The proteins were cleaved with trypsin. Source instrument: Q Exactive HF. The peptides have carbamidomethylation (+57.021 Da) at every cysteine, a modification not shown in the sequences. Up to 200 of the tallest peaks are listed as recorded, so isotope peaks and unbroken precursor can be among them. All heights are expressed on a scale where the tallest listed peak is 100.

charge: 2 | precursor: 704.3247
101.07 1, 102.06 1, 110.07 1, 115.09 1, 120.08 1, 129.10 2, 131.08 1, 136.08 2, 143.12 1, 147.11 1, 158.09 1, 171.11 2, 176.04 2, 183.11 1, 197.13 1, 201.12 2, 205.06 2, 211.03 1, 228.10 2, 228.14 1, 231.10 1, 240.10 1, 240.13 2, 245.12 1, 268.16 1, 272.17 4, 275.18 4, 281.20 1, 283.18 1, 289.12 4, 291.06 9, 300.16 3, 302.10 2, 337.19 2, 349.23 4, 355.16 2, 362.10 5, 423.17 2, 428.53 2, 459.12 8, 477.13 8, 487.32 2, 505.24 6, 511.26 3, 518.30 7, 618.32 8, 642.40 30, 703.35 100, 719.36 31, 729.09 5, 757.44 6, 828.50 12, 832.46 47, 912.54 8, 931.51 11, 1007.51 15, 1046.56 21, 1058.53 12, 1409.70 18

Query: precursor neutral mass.
Multiplying (m/z − 1.00728) by 2 gives a neutral mass of 1406.635 Da.

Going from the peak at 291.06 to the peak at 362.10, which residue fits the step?
Gap: 71.04 | Match: alanine (A) | Residue mass: 71.04

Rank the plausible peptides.
[Formyl]-M[Oxidation]DADVLTIENSR (strong, 90%)

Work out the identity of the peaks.
E immonium	102.06
y1-NH3	158.09
b1	176.04
y2-NH3	245.12
b2	291.06
internal DAD	302.10
b3	362.10
b4-H2O	459.12
b4	477.13
y4	505.24
y5	618.32
y6	719.36
y7	832.46
y9	1046.56

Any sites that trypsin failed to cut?
None.